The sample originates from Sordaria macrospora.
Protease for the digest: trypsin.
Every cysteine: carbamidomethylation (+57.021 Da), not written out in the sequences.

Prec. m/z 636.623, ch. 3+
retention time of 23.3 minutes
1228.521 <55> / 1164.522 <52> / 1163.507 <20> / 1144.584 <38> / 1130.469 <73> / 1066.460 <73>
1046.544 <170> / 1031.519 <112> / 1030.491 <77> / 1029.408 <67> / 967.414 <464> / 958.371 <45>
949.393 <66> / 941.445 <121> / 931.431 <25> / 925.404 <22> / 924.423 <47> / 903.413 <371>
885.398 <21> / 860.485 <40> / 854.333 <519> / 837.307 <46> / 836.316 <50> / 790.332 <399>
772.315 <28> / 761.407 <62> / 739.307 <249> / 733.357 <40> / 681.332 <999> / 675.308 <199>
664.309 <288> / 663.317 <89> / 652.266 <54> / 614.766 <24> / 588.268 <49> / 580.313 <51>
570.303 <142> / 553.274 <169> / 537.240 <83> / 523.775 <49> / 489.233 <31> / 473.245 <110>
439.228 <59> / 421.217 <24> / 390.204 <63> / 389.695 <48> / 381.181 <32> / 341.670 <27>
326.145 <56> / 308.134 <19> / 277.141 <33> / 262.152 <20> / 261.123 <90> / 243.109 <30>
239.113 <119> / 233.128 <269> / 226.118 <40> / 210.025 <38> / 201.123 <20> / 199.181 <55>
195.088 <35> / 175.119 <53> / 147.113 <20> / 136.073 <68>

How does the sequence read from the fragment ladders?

Precursor: m/z 636.623; charge: 3+; neutral mass: 1906.847 Da.

The y ladder begins at 19.018 (water plus a proton) and is read from the C-terminus:
y1 175.119: +156.101 = R
y2 262.152: +87.033 = S
y3 390.204: +128.052 = Q
y4 537.240: +147.036 = M(+15.99)
y5 652.266: +115.026 = D
y6 739.307: +87.041 = S
y7 854.333: +115.026 = D
y8 967.414: +113.081 = L/I
y9 1130.469: +163.055 = Y
The gap from the last y ion to the whole peptide (MH+) is 777.39, which corresponds to residues left unassigned

With a proton (1.007) as the starting point, the b ladder from the N-terminus reads:
b2 239.113: +238.106 = a mass that would fit H + T
b3 326.145: +87.032 = S
b4 439.228: +113.083 = L/I
b5 553.274: +114.046 = N
b6 681.332: +128.058 = Q
b8 941.445: +260.113 = a mass that would fit L/I + M(+15.99), or P + Y

Joining the ladders at b 681.332 and y 1130.469: 97.06 = P

Partial sequence: <gap 238.106>SLNQPYLDSDM[Oxidation]QSR. L = Leu or Ile.

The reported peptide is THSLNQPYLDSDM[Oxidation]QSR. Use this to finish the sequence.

TH weighs 238.107, for the gap of 238.106.
Whole peptide: calculated 1906.848 Da, measured 1906.847.

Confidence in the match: 0.99
Annotated peaks: [(136.073, "imm Y"), (175.119, "y1"), (201.123, "internal-SL"), (226.118, "internal-QP"), (233.128, "internal-PY-CO"), (239.113, "b2"), (243.109, "internal-NQ"), (261.123, "internal-PY"), (262.152, "y2"), (277.141, "b5++"), (308.134, "b3-H2O"), (326.145, "b3"), (381.181, "b7-NH3++"), (389.695, "b7++"), (390.204, "y3"), (421.217, "b4-H2O"), (439.228, "b4"), (473.245, "y4-CH4SO"), (489.233, "internal-PYLD"), (537.240, "y4"), (553.274, "b5"), (652.266, "y5"), (663.317, "b6-H2O"), (664.309, "b6-NH3"), (675.308, "y6-CH4SO"), (681.332, "b6"), (739.307, "y6"), (790.332, "y7-CH4SO"), (836.316, "y7-H2O"), (837.307, "y7-NH3"), (854.333, "y7"), (903.413, "y8-CH4SO"), (924.423, "b8-NH3"), (941.445, "b8"), (949.393, "y8-H2O"), (967.414, "y8"), (1130.469, "y9")]